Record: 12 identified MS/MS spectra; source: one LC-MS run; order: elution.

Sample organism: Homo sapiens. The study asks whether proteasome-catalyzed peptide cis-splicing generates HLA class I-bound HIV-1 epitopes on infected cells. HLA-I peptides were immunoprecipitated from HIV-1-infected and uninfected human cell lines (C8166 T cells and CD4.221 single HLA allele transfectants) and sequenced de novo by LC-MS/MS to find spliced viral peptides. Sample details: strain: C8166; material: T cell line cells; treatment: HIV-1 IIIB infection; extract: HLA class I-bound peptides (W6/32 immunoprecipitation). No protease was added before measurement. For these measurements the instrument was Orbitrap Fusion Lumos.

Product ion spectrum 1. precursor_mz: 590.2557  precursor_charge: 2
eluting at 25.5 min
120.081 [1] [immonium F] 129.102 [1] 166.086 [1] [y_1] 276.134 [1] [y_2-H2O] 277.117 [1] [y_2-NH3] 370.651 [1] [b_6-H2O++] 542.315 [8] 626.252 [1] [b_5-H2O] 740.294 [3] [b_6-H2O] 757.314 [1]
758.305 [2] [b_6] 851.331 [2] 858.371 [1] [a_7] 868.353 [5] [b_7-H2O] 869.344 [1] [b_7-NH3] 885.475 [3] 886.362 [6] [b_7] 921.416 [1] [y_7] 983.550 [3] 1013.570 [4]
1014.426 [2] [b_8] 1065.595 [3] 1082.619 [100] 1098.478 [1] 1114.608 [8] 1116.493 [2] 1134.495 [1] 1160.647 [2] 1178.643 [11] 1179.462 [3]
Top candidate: EENRDNQQF (90%)
Modified residues: none; Formula: C47H70N16O20; Calculated monoisotopic mass: 1178.4952 Da; Intensity explained: 15%; Stretches of unproven order: N3-N6

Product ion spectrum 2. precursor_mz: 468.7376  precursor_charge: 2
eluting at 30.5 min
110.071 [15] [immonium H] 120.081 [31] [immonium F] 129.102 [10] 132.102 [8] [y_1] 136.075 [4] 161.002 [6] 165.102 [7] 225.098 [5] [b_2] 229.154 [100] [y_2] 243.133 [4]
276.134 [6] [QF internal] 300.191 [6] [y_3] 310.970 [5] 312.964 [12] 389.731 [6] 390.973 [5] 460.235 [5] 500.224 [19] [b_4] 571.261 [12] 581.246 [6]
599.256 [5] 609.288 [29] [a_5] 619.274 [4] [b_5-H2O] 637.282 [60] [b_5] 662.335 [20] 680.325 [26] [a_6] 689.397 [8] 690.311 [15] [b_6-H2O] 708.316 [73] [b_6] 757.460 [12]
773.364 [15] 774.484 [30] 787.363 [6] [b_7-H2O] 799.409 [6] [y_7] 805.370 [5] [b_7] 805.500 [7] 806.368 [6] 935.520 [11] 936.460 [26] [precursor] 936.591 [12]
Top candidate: HSQFHAPL (99%)
Modified residues: none; Formula: C43H61N13O11; Calculated monoisotopic mass: 935.4613 Da; Intensity explained: 68%; Stretches of unproven order: Q3-F4

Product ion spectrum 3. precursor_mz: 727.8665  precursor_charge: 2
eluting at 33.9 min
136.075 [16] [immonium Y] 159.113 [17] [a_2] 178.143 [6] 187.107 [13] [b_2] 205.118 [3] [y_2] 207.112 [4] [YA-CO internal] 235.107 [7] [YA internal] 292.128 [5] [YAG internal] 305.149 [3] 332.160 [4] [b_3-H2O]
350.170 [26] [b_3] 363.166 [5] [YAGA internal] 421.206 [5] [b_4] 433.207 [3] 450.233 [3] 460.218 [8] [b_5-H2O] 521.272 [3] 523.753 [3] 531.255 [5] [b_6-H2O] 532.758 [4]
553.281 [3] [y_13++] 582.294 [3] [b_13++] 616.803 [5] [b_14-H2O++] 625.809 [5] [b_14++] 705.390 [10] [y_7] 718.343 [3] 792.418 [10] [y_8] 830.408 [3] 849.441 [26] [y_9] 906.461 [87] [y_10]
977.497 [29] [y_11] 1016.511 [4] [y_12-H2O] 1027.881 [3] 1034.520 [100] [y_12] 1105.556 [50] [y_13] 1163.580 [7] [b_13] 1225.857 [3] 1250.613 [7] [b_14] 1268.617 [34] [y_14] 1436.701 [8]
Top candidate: SVYAGAGGSGSRISVS (99%)
Modified residues: none; Formula: C60H99N19O23; Calculated monoisotopic mass: 1453.7161 Da; Intensity explained: 92%; Stretches of unproven order: S1-V2, G10-I13, V15-S16

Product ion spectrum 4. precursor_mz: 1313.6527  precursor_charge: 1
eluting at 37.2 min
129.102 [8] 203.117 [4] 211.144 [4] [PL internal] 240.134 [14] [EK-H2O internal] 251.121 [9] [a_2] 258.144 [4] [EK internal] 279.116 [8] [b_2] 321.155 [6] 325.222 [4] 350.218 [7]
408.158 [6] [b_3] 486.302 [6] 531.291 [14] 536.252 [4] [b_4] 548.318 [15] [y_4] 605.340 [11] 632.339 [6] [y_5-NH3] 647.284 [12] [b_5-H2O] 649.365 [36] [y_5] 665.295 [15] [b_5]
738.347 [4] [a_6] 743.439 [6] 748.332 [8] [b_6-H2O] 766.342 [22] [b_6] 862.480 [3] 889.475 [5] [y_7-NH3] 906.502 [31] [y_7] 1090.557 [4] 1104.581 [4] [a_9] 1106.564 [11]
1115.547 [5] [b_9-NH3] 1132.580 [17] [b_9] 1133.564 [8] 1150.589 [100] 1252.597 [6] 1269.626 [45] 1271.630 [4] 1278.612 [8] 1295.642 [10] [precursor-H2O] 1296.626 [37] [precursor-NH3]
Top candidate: FMEKETPLRY (99%)
Modified residues: none; Formula: C60H92N14O17S; Calculated monoisotopic mass: 1312.6486 Da; Intensity explained: 52%; Stretches of unproven order: F1-M2, P7-R9

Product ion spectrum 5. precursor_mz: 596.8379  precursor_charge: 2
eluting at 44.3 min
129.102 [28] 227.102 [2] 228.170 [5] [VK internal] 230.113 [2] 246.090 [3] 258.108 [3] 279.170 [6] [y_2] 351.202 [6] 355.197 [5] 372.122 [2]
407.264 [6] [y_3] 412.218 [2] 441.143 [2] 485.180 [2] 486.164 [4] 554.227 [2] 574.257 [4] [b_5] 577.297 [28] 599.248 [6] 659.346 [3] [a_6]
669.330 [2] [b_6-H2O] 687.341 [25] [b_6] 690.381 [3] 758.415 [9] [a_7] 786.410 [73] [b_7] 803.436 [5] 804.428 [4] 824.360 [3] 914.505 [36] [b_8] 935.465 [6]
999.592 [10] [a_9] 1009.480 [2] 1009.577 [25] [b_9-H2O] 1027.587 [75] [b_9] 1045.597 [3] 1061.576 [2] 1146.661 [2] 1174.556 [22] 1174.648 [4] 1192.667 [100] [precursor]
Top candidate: RESNSIVKIF (99%)
Modified residues: none; Formula: C53H89N15O16; Calculated monoisotopic mass: 1191.6612 Da; Intensity explained: 71%; Stretches of unproven order: R1-S5
Probably mixed in: QEMNIPEKGF (2+, m/z 596.79): 258.11 (b_2) | 351.20 (y_3) | 577.30 (y_5) | 690.38 (y_6) | 804.43 (y_7) | 935.47 (y_8)

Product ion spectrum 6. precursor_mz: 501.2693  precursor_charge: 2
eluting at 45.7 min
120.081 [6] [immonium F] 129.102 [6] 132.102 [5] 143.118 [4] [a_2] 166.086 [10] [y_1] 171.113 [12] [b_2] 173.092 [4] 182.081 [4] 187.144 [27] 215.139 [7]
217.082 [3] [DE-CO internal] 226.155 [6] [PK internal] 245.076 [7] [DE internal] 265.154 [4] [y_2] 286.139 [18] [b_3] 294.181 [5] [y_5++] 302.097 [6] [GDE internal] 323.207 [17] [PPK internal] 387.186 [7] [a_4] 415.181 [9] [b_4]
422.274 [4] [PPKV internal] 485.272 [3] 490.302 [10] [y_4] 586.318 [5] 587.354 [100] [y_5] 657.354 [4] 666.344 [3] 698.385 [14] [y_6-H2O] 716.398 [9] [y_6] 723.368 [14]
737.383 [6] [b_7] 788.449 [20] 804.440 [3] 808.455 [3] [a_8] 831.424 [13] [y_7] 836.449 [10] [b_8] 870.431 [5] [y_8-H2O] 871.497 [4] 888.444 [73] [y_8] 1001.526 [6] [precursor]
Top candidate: IGDEPPKVF (99%)
Modified residues: none; Formula: C47H72N10O14; Calculated monoisotopic mass: 1000.5229 Da; Intensity explained: 77%; Stretches of unproven order: P6-K7

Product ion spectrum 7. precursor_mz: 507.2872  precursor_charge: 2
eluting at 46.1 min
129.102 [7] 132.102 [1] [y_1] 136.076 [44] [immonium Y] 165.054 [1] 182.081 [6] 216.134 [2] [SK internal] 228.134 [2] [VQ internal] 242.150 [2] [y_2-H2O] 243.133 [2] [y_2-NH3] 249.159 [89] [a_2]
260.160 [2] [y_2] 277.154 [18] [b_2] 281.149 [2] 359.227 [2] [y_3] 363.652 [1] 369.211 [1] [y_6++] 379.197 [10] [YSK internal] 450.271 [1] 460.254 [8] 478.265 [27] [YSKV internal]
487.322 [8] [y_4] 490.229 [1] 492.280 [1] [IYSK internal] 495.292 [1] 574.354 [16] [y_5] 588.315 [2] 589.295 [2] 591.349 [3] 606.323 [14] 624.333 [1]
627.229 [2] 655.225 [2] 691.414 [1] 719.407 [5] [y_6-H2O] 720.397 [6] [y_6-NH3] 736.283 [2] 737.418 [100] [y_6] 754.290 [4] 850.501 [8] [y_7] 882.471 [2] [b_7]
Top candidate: YIYSKVQL (99%)
Modified residues: none; Formula: C49H76N10O13; Calculated monoisotopic mass: 1012.5593 Da; Intensity explained: 85%; Stretches of unproven order: none

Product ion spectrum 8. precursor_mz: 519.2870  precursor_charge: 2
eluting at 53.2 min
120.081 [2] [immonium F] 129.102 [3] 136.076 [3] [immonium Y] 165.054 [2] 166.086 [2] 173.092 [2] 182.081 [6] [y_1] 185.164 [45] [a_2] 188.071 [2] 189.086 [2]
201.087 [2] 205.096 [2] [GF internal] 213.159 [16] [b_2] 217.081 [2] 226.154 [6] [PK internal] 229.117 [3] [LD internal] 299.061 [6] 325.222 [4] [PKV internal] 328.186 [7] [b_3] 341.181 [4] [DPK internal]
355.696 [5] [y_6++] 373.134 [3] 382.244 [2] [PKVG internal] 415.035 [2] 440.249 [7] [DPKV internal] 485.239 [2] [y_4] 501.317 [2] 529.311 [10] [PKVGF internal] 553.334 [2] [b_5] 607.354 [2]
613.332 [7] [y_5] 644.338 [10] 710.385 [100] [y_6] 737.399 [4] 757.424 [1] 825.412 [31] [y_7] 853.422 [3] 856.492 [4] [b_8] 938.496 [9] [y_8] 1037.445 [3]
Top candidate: VLDPKVGFY (99%)
Modified residues: none; Formula: C51H76N10O13; Calculated monoisotopic mass: 1036.5593 Da; Intensity explained: 84%; Stretches of unproven order: V6-F8

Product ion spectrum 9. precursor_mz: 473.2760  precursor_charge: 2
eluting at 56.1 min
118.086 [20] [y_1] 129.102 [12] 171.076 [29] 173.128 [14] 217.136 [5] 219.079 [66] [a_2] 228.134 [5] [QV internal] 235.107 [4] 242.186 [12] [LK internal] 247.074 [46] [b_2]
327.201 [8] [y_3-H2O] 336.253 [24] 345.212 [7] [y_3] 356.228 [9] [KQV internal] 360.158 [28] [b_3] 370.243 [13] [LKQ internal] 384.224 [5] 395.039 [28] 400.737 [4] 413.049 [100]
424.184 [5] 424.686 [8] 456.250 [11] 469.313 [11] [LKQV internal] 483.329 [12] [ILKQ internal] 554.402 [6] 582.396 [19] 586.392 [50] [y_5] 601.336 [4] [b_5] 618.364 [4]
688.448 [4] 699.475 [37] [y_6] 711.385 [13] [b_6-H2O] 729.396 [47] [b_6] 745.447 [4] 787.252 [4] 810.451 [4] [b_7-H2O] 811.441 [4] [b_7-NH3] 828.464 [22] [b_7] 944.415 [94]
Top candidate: DMILKQVV (99%)
Modified residues: none; Formula: C42H76N10O12S; Calculated monoisotopic mass: 944.5365 Da; Intensity explained: 52%; Stretches of unproven order: D1-M2, L4-K5

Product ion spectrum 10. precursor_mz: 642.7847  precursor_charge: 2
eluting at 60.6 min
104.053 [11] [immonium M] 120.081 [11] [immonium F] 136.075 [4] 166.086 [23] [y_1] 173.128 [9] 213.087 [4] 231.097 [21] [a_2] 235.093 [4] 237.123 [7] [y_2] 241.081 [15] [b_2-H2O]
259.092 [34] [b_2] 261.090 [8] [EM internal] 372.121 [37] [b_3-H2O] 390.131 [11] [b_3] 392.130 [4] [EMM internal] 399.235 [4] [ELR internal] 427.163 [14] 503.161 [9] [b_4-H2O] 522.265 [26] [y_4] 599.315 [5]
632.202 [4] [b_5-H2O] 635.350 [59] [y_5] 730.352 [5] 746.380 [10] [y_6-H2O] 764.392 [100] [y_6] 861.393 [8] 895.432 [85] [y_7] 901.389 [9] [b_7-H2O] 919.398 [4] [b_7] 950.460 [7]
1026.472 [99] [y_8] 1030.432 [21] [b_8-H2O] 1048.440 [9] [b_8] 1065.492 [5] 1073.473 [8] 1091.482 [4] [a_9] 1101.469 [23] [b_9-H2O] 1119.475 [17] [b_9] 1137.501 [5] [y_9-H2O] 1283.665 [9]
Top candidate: EEMMELREAF (99%)
Modified residues: none; Formula: C54H85N13O19S2; Calculated monoisotopic mass: 1283.5526 Da; Intensity explained: 89%; Stretches of unproven order: none

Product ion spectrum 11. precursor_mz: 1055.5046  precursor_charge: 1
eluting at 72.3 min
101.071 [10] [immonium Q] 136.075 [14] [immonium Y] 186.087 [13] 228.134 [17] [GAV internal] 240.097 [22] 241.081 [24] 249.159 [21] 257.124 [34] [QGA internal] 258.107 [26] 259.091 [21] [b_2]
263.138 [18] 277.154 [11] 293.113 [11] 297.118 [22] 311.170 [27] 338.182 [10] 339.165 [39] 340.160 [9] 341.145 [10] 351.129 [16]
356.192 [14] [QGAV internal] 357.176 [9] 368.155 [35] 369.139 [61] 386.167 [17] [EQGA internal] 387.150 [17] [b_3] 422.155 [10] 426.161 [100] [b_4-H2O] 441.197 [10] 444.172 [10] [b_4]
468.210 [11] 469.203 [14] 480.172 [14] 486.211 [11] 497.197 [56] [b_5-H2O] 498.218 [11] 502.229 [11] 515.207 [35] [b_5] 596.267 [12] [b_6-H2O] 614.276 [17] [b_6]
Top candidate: EEQGAVYIF (99%)
Modified residues: none; Formula: C49H70N10O16; Calculated monoisotopic mass: 1054.4971 Da; Intensity explained: 44%; Stretches of unproven order: Y7-F9

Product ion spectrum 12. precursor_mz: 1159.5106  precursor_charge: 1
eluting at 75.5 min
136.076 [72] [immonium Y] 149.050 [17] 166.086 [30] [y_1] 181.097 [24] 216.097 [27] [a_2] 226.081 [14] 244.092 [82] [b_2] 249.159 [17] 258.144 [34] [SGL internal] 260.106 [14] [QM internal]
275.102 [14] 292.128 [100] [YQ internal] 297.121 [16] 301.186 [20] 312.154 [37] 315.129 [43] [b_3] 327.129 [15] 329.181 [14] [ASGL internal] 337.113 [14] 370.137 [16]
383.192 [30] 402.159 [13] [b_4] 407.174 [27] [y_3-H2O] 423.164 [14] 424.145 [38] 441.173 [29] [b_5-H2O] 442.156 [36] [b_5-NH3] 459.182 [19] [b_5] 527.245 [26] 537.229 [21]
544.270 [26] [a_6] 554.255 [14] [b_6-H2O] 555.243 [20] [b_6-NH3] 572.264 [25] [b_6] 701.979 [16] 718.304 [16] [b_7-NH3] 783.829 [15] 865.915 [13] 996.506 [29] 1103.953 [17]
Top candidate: NEASGLYQMF (99%)
Modified residues: none; Formula: C51H74N12O17S; Calculated monoisotopic mass: 1158.5016 Da; Intensity explained: 60%; Stretches of unproven order: N1-E2, Y7-M9